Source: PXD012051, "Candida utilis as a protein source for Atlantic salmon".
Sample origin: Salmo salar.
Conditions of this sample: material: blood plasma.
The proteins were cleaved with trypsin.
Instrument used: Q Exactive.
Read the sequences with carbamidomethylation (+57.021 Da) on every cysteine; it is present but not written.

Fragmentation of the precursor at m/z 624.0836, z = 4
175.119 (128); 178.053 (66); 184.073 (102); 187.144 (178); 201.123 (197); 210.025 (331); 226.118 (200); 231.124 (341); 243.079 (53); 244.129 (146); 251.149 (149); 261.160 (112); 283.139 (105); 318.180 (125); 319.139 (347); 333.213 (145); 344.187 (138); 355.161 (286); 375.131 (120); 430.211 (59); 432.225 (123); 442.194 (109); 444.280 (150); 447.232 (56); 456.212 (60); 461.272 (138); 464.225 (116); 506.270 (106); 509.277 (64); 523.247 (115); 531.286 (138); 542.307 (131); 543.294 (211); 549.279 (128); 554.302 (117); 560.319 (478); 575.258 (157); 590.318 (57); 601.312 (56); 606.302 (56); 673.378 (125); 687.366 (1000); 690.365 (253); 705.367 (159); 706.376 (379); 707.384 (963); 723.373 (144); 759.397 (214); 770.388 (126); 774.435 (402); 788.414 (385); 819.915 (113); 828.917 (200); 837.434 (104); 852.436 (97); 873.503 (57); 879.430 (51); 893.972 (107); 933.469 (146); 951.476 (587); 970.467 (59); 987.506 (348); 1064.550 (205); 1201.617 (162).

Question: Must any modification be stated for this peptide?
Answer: None to report.

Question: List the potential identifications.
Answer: KNGFLFIQTDKHIYTPEQSVK
Certainty: confident

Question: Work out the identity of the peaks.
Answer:
m/z 333.21: y3
m/z 461.27: y4
m/z 590.32: y5
m/z 687.37: y6
m/z 344.19: y6++
m/z 788.41: y7
m/z 951.48: y8
m/z 1064.55: y9
m/z 1201.62: y10
m/z 601.31: y10++
m/z 837.43: y14++
m/z 893.97: y15++
m/z 447.23: b4
m/z 560.32: b5
m/z 707.38: b6
m/z 933.47: y8-H2O
m/z 828.92: y14-NH3++
m/z 226.12: b2-NH3
m/z 283.14: b3-NH3
m/z 430.21: b4-NH3
m/z 542.31: b5-H2O
m/z 543.29: b5-NH3
m/z 690.37: b6-NH3
m/z 706.38: b12-H2O++
m/z 244.13: internal-DK
m/z 251.15: internal-HI
m/z 261.16: internal-FL
m/z 318.18: internal-GFL
m/z 319.14: internal-NGF
m/z 355.16: internal-PEQ
m/z 432.23: internal-NGFL
m/z 442.19: internal-PEQS